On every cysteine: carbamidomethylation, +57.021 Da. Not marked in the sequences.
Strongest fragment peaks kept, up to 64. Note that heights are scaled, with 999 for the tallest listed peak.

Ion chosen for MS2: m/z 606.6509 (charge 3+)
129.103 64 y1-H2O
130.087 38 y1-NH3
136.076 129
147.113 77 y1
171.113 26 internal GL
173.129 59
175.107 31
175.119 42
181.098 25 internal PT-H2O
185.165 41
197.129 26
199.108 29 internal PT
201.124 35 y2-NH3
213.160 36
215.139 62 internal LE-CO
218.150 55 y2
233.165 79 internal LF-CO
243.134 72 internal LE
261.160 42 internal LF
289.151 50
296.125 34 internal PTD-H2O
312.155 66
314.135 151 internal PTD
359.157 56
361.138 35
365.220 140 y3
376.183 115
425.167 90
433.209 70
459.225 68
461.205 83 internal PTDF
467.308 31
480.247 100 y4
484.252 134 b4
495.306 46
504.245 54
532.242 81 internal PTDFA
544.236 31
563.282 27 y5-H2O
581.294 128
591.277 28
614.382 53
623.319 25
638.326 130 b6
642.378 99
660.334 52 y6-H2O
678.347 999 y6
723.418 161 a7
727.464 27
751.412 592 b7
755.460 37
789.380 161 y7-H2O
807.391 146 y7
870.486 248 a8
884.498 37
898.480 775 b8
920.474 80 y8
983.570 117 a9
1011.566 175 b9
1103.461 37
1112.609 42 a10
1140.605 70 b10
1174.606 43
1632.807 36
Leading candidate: [+27.9949]-LDARPGLFLEPTDFAK (strong, 85%)
Modified residues: formylation on the N-terminus | Formula: C84H128N20O25 | Intensity explained: 76% | Residues the ladder does not order: L1-R4, P5-G6, P11-T12

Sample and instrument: The sample was sourced from Sordaria macrospora. Conditions of this sample: material: mycelium; medium: Sordaria Westergaard's medium with 50 nM biotin and 40 mg/L arginine; time: 4 days growth; treatment: biotin boost 10 µM, 30 min; extract: biotin affinity purification (Strep-Tactin). enzyme=trypsin. MS/MS acquired on Q Exactive HF. Where isotope peaks gave a fragment's charge, it was converted to its singly charged m/z.